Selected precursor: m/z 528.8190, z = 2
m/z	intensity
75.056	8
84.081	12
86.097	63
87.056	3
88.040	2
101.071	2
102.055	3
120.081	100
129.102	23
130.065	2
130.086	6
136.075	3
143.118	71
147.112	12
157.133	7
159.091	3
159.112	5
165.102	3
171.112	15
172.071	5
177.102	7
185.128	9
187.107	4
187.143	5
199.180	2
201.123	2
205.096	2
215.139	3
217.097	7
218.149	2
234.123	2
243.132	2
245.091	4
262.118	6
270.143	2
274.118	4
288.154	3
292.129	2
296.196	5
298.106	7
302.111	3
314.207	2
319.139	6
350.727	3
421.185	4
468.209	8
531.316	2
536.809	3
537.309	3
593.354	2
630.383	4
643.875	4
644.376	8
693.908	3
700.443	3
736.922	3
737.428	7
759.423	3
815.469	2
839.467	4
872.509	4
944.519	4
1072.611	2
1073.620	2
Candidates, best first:
  ALIEWIRR - highly likely, 85%
Error: -0.5 ppm | Backbone bonds with an ion: 3 of 7 | Source protein: Carboxypeptidase D (CPD, O75976) | Location: 240-247
Fragment assignments:
| m/z | ion |
|---|---|
| 630.383 | y4 |
| 759.423 | y5 |
| 872.509 | y6 |
| 185.128 | b2 |
| 157.133 | a2 |
| 86.097 | immonium L/I |
| 102.055 | immonium E |
| 159.091 | immonium W |
Probable co-eluting peptide: GIFNGFSVTLKEDGVRGLAK [z=4] - y1 147.112, b2 171.112, y2 218.149, y7 700.443, y8 815.469, y9 944.519, y10 1072.611

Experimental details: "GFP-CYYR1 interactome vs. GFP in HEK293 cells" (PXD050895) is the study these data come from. Sampled organism(s): Homo sapiens. Sample details: strain: HEK293; material: cell lysate; extract: GFP-Trap affinity pull-down. Digestion was done with trypsin. The fragmentation method was HCD, and the measurements were made on Q Exactive HF-X.